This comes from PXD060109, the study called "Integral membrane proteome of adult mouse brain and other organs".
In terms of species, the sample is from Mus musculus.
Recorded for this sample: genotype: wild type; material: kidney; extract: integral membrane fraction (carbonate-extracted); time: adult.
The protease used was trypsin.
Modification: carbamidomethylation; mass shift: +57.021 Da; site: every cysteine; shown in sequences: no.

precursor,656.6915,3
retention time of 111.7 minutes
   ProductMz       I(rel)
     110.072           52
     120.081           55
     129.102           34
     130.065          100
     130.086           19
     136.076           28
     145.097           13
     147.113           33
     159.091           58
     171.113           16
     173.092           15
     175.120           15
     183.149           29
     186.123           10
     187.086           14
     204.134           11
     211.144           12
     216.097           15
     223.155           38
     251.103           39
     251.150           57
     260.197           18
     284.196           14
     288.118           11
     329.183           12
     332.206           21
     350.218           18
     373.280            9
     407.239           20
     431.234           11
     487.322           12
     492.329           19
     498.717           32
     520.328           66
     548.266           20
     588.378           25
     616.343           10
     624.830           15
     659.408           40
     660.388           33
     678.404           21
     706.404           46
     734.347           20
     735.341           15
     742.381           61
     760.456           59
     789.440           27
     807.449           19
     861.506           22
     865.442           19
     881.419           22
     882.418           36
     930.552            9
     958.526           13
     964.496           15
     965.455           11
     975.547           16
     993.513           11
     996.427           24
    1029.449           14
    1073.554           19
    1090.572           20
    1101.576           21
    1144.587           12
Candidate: HLVGLWTADNTTATNLLK (very strong)
Calculated mass: 1967.0476 Da
Cleavages seen: 15 of 17
Protein match: DnaJ heat shock protein family (Hsp40) member C13 (Dnajc13, D4AFX7)
Species: Mus musculus
Order not shown by the fragments: H1-L2, A13-T14
Fragment ions: y1 (147.11) | y2 (260.20) | y3 (373.28) | y4 (487.32) | y6 (659.41) | y7 (760.46) | y8 (861.51) | y9 (975.55) | y10 (1090.57) | b2 (251.15) | b3 (350.22) | b4 (407.24) | b5 (520.33) | b6 (706.40) | b7 (807.45) | b9 (993.51) | y1-H2O (129.10) | y1-NH3 (130.09) | y9-NH3 (958.53) | y10-NH3 (1073.55) | y11-NH3 (1144.59) | b3-H2O (332.21) | b7-H2O (789.44) | a2 (223.16) | a5 (492.33) | a6 (678.40) | int. TA-CO (145.10) | int. TA (173.09) | int. NT (216.10) | int. TAD (288.12) | int. TNL (329.18) | imm H (110.07) | imm W (159.09)
Likely interfering peptide: LGLM[Oxidation]FWTDQGK, 2+, precursor 656.32. Ions: b2 (171.11) | y2 (204.13) | b3 (284.20) | b4 (431.23) | y5 (548.27) | y6 (734.35) | y7 (881.42)